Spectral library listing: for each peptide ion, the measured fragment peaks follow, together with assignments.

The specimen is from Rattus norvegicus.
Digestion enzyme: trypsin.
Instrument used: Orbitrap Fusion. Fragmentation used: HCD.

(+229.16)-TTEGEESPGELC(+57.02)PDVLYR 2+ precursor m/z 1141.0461
- 230.171(100%) = intact tag
- 550.336(76%) = y4
- 175.119(56%) = y1
- 312.156(41%) = int. PDV
- 213.087(38%) = int. PD
- 331.219(37%) = b1
- 284.125(34%) = int. PGE
- 321.157(33%) = y2-NH3
- 747.375(30%) = b5
- 561.311(29%) = b3
- 876.419(29%) = b6
- 373.119(22%) = int. C(+57.02)PD
- 303.224(22%) = a1
- 533.314(21%) = a3
- 963.452(19%) = b7
- 136.076(19%) = imm Y
- 618.331(18%) = b4
- 338.183(16%) = y2
- 173.150(15%)
- 287.192(15%)
- 1319.652(15%)
- 397.209(15%) = int. PGEL
- 158.093(15%) = y1-NH3
- 719.380(15%) = a5
- 186.153(14%)
- 432.267(14%) = b2
- 188.160(14%)
- 451.267(14%) = y3
- 472.188(13%) = int. C(+57.02)PDV
- 185.092(13%) = int. SP
- 248.181(12%)
- 848.425(12%) = a6
- 206.093(11%)
- 155.082(11%) = int. PG
- 762.416(11%) = y6
- 176.160(11%)
- 404.272(11%) = a2
- 388.241(11%)
- 138.055(11%)
- 425.240(10%) = int. PDVL
- 1247.570(10%) = b10 iso1
- 249.160(10%)
- 945.437(10%) = b7-H2O
- 434.241(10%) = y3-NH3
- 397.245(9%)
- 1035.528(9%) = y8
- 557.241(8%) = int. PGELC(+57.02)
- 517.282(8%)
- 298.104(8%)
- 274.122(8%) = int. LC(+57.02)
- 1246.569(8%) = b10
- 1318.645(8%) = y11
- 265.084(8%)
- 187.072(8%) = int. EG
- 256.129(8%)
- 284.161(8%)
- 1118.527(7%)
- 922.447(7%) = y7
- 1406.679(7%)
- 935.457(7%) = a7
- 371.156(7%) = int. ESPG
- 673.372(6%)
- 224.103(6%)
- 414.236(6%)
Match probability: 99%

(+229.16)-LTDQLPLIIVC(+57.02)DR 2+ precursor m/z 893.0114
- 230.170(100%) = intact tag
- 559.330(96%) = b3
- 687.388(74%) = b4
- 800.472(64%) = b5
- 175.119(61%) = y1
- 324.228(47%) = int. LPL
- 985.550(46%) = y8
- 211.144(37%) = int. LP
- 1226.691(33%) = y10
- 315.260(31%) = a1
- 343.255(29%) = b1
- 1010.609(28%) = b7
- 183.149(24%) = int. LP-CO
- 437.312(23%) = int. LPLI
- 433.150(16%) = y3-NH3
- 772.477(16%) = a5
- 659.393(15%) = a4
- 576.356(15%)
- 444.302(13%) = b2
- 1442.765(13%) = y12
- 1098.633(12%) = y9
- 662.329(12%) = y5
- 409.318(10%)
- 897.524(10%) = b6
- 345.141(10%) = int. TDQ
- 549.245(9%) = y4
- 450.177(9%) = y3
- 188.160(9%)
- 449.266(9%)
- 1209.665(9%) = y10-NH3
- 775.413(8%) = y6
- 290.146(7%) = y2
- 248.181(7%)
- 158.092(7%) = y1-NH3
- 1123.693(7%) = b8
- 536.381(7%) = int. PLIIV
- 276.065(7%) = int. C(+57.02)D
- 982.614(7%) = a7
- 1627.888(7%)
- 1341.717(7%) = y11
- 273.119(7%) = y2-NH3
- 532.219(7%) = y4-NH3
- 186.153(6%)
- 487.345(6%)
- 458.225(6%) = int. TDQL
- 1626.886(6%)
- 1630.894(5%)
- 173.150(5%)
- 400.740(5%)
- 199.181(5%) = int. LI-CO
- 968.524(5%) = y8-NH3
- 888.497(4%) = y7
- 260.106(4%) = int. VC(+57.02)
- 296.233(4%)
- 541.319(4%) = b3-H2O
- 120.081(4%)
- 227.175(4%) = int. LI
- 181.599(4%)
- 416.307(4%) = a2
- 515.304(4%)
- 229.186(3%)
- 322.176(3%)
- 1629.893(3%)
- 400.276(3%)
Match probability: 99%

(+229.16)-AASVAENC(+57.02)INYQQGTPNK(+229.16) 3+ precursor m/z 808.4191
- 587.371(100%) = y3
- 558.345(79%) = b4
- 230.170(78%) = intact tag
- 629.382(76%) = b5
- 758.424(63%) = b6
- 459.277(54%) = b3
- 376.276(39%) = y1
- 872.467(32%) = b7
- 372.245(25%) = b2
- 516.753(23%)
- 941.489(23%)
- 136.075(22%) = imm Y
- 745.440(21%) = y5
- 1032.496(21%) = b8
- 490.319(21%) = y2
- 530.350(20%) = a4
- 1004.501(18%) = a8
- 301.207(17%) = b1
- 471.248(15%)
- 540.335(14%) = b4-H2O
- 250.118(13%) = int. NY-CO
- 246.127(13%)
- 226.082(12%)
- 730.430(12%) = a6
- 441.266(11%) = b3-H2O
- 133.043(10%) = imm C(cam)
- 248.180(9%)
- 688.419(8%) = y4
- 184.071(7%)
- 431.282(7%) = a3
- 436.737(7%)
- 844.472(7%) = a7
- 273.213(7%) = a1
- 856.473(6%) = y6-NH3
- 889.492(6%)
- 240.098(6%)
- 601.387(6%) = a5
- 295.104(6%)
- 181.097(6%)
- 473.293(6%) = y2-NH3
- 275.080(6%) = int. NC(+57.02)
- 727.429(6%) = y5-H2O
- 294.190(5%) = y3 2+
- 1259.624(5%) = b10
- 233.092(5%)
- 292.129(5%) = int. YQ
- 388.164(5%) = int. NC(+57.02)I
- 570.343(5%) = y3-NH3
- 201.087(5%) = int. AE
- 1145.582(5%) = b9
- 181.591(5%)
- 239.113(4%)
- 230.176(4%)
- 297.119(4%) = int. AEN-H2O
- 315.194(4%)
- 501.286(4%) = y7 2+
- 897.499(4%)
- 188.159(4%)
- 228.134(4%) = int. IN
- 344.249(4%) = a2
- 278.114(4%) = int. NY
- 315.130(4%) = int. AEN
- 984.526(4%) = y7-NH3
- 186.087(4%) = int. QG
Match probability: 99%

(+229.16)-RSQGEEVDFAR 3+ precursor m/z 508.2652
- 565.786(100%) = b8 2+
- 558.336(100%)
- 175.119(87%) = y1
- 657.404(75%)
- 393.225(73%) = y3
- 458.738(64%) = b6 2+
- 445.251(62%)
- 120.081(53%) = imm F
- 444.740(44%)
- 159.076(40%)
- 786.446(37%)
- 201.087(32%)
- 857.483(32%)
- 158.092(31%) = y1-NH3
- 229.129(31%) = y2-NH3
- 380.220(28%)
- 230.113(25%)
- 394.217(24%) = b5 2+
- 641.357(22%) = b4-NH3
- 607.319(21%) = y5
- 473.303(21%) = b2
- 456.277(19%) = b2-NH3
- 770.399(19%) = b5-NH3
- 246.156(18%) = y2
- 173.092(18%)
- 248.181(17%)
- 584.335(16%) = b3-NH3
- 235.108(15%)
- 359.156(14%)
- 230.170(14%) = intact tag
- 736.362(13%) = y6
- 369.245(13%)
- 428.225(13%)
- 185.092(12%)
- 223.158(12%)
- 916.467(12%) = b6
- 374.215(11%)
- 1130.562(11%) = b8
- 300.155(11%)
- 899.442(11%) = b6-NH3
- 529.793(10%)
- 183.113(10%)
- 201.123(9%)
- 200.103(9%)
- 376.198(9%) = y3-NH3
- 624.330(9%)
- 315.698(8%)
- 191.118(8%)
- 922.425(8%) = y8
- 287.187(8%)
- 357.188(8%)
- 787.426(8%) = b5
- 185.165(8%)
- 494.275(8%)
- 313.187(8%)
- 428.282(8%)
- 339.178(8%)
- 768.436(8%)
- 155.081(8%)
- 718.351(7%) = y6-H2O
- 340.162(7%)
- 888.473(7%) = a6
- 973.438(7%)
- 556.780(7%) = b8-H2O 2+
Match probability: 99%

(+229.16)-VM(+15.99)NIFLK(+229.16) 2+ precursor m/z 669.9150
- 230.170(100%) = intact tag
- 637.916(92%) = precursor-CH4SO 2+
- 301.244(60%) = a1
- 376.276(38%) = y1
- 248.180(30%)
- 636.428(26%) = y3
- 526.319(25%) = b3-CH4SO
- 329.238(24%) = b1
- 489.360(22%) = y2
- 946.592(21%) = y6-CH4SO
- 786.471(19%) = b5-CH4SO
- 1117.696(19%)
- 639.403(17%) = b4-CH4SO
- 1119.706(15%)
- 1116.698(15%)
- 611.408(15%)
- 602.397(12%)
- 412.276(10%) = b2-CH4SO
- 899.555(9%) = b6-CH4SO
- 749.512(8%) = y4
- 863.555(8%) = y5
- 1045.660(8%)
- 472.308(7%)
- 120.081(6%) = imm F
- 590.317(6%) = b3
- 188.159(6%)
- 365.239(6%)
- 758.476(5%)
- 186.153(5%)
- 704.454(5%)
- 662.404(5%)
- 875.556(5%)
- 803.523(5%)
- 616.892(5%)
- 230.176(5%)
- 430.286(4%)
- 498.324(4%)
- 860.545(4%)
- 173.149(4%)
- 629.402(4%)
- 176.159(4%)
- 159.091(4%)
- 487.308(4%)
- 198.087(3%)
- 311.171(3%)
- 455.756(3%)
- 675.406(3%) = a4
- 476.273(3%) = b2
- 447.313(3%)
- 455.282(3%)
- 582.838(3%)
- 136.075(3%)
- 691.435(3%)
- 183.149(3%)
- 850.470(3%) = b5
- 703.402(3%) = b4
- 889.534(3%)
- 175.119(3%)
- 498.299(2%)
- 690.438(2%)
- 1002.617(2%)
- 386.260(2%)
- 273.212(2%)
- 917.563(2%)
Match probability: 99%

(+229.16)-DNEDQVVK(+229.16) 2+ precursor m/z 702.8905
- 230.170(100%) = intact tag
- 831.369(72%) = b5
- 376.276(58%) = y1
- 475.345(43%) = y2
- 930.437(43%) = b6
- 345.197(37%) = b1
- 272.172(34%)
- 653.865(27%)
- 273.212(24%)
- 803.374(23%) = a5
- 1247.647(22%)
- 902.443(21%) = a6
- 588.283(21%) = b3
- 1029.505(20%) = b7
- 1006.521(19%)
- 1246.651(18%)
- 560.288(17%) = a3
- 459.240(17%) = b2
- 301.207(16%)
- 574.413(15%) = y3
- 255.145(14%)
- 720.337(12%)
- 1249.658(12%)
- 817.499(11%) = y5
- 188.159(11%)
- 1060.584(10%) = y7
- 642.386(10%)
- 685.446(10%) = y4-NH3
- 175.119(10%)
- 694.378(9%) = precursor-NH3 2+
- 1148.596(8%)
- 173.149(8%)
- 1175.610(8%)
- 1005.519(8%)
- 431.245(8%) = a2
- 186.153(8%)
- 631.325(8%)
- 641.383(8%)
- 181.598(7%)
- 244.093(7%) = int. NE
- 499.270(7%)
- 571.349(7%)
- 1229.625(6%)
- 662.870(6%)
- 248.181(6%)
- 230.176(6%)
- 498.267(6%)
- 605.311(6%)
- 570.346(5%)
- 665.345(5%)
- 1232.633(5%)
- 686.284(5%) = b4-NH3
- 1151.605(5%)
- 176.159(5%)
- 487.179(5%) = int. NEDQ
- 693.886(5%) = precursor-H2O 2+
- 946.542(4%) = y6
- 167.081(4%)
- 684.462(4%) = y4-H2O
- 814.344(4%) = b5-NH3
- 664.342(4%)
- 685.299(4%) = b4-H2O
- 359.120(3%) = int. NED
- 1024.536(3%)
Match probability: 99%